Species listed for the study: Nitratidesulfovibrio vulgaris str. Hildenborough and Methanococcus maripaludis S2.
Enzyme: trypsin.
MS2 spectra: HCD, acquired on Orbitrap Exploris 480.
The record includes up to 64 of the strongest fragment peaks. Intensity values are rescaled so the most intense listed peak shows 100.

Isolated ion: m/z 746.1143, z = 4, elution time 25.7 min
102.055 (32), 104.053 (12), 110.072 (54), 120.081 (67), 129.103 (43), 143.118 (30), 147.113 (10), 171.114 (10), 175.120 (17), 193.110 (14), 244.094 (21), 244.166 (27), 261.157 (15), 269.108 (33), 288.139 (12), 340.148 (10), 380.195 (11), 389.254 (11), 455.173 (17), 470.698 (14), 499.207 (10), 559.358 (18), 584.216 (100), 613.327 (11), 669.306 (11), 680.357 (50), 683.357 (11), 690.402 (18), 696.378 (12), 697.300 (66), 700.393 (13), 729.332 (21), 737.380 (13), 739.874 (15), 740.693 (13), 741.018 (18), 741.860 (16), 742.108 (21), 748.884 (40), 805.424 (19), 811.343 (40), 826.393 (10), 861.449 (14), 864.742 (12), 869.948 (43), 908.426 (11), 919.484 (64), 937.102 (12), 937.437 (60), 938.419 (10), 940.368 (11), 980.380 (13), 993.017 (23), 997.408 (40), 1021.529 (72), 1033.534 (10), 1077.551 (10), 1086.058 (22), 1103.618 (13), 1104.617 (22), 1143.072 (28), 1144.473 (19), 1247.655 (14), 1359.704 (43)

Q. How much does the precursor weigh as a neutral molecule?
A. Taking the proton mass 1.00728 off the m/z and then multiplying by 4 gives 2980.428 Da.

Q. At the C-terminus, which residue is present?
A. Residue: lysine (K).

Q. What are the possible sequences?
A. HMADEINEGFVEIHPEDAEKMGIKNK
Confidence in the match: very high, 99%

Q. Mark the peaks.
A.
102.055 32 E immonium
104.053 12 M immonium
110.072 54 H immonium
120.081 67 F immonium
129.103 43 y1-H2O
143.118 30 GI-CO internal
147.113 10 y1
171.114 10 GI internal
175.120 17 ?
193.110 14 ?
244.094 21 NE internal
244.166 27 ?
261.157 15 y2
269.108 33 b2
288.139 12 ?
340.148 10 b3
380.195 11 EIH internal
389.254 11 y3
455.173 17 b4
470.698 14 b8++
499.207 10 b9++
559.358 18 y5
584.216 100 b5
613.327 11 y16+++
669.306 11 a6
680.357 50 y12++
683.357 11 ?
690.402 18 y6
696.378 12 ?
697.300 66 b6
700.393 13 ?
729.332 21 ?
737.380 13 ?
739.874 15 y13-H2O++
740.693 13 ?
741.018 18 ?
741.860 16 precursor-NH3++++
742.108 21 precursor-NH3++++ iso1
748.884 40 y13++
805.424 19 y14++
811.343 40 b7
826.393 10 ?
861.449 14 ?
864.742 12 ?
869.948 43 y15++
908.426 11 ?
919.484 64 y16++
937.102 12 ?
937.437 60 ?
938.419 10 ?
940.368 11 ?
980.380 13 b9-NH3
993.017 23 y17++
997.408 40 b9
1021.529 72 y18++
1033.534 10 ?
1077.551 10 ?
1086.058 22 y19++
1103.618 13 ?
1104.617 22 ?
1143.072 28 y20++
1144.473 19 b10
1247.655 14 ?
1359.704 43 y12

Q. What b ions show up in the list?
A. b2, b3, b4, b5, b6, b7, b8, b9 and b10.